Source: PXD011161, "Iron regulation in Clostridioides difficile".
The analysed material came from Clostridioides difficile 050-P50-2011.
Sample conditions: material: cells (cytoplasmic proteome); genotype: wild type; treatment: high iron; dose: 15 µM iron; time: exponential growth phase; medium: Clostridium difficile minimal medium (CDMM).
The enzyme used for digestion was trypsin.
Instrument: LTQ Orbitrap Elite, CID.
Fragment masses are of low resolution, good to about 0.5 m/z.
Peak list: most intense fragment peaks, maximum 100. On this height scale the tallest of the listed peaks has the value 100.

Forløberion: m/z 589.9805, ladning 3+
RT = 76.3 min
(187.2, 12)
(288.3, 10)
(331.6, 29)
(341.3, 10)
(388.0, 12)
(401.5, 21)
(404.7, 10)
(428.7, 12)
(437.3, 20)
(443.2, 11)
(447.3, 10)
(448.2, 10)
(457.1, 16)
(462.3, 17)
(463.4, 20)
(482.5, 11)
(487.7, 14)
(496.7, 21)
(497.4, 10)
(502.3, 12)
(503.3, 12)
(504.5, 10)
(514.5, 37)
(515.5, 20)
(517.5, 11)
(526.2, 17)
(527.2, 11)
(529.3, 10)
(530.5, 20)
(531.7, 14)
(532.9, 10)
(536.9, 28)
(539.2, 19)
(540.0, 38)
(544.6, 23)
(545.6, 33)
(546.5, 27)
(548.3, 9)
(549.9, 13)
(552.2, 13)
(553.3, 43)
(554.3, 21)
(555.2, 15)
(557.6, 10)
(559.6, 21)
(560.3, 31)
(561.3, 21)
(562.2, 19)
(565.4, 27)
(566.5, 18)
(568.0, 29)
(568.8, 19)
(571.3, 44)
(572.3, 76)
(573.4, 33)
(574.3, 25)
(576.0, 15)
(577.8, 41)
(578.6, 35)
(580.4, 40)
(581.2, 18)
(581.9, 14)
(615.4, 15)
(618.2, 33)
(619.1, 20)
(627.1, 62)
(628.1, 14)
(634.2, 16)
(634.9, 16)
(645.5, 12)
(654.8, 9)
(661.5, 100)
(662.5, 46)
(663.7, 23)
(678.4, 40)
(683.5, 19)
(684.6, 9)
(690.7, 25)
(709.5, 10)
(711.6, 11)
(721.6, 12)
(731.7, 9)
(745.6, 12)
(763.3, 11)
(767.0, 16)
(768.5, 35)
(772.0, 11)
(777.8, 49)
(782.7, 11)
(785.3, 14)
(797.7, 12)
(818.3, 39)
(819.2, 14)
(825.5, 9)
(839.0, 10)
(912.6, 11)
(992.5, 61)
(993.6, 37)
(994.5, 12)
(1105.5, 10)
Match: TIEVGDIQSFIQYVR (firm, 99%)
Modified residues: none
Intensity explained: 15%
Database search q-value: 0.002
Order not fixed by the main ion series: T1-I2, E3-V4, I7-Q8, Y13-V14
Peaks accounted for: 187.2: a2 | 428.7: b8^2+ | 437.3: y3 | 443.2: b4 | 457.1: y7^2+ | 545.6: b10^2+ | 565.4: y4 | 577.8: y9^2+ | 615.4: b6 | 634.9: y10^2+ | 678.4: y5 | 777.8: y13^2+ | 797.7: b14^2+ | 825.5: y6 | 912.6: y7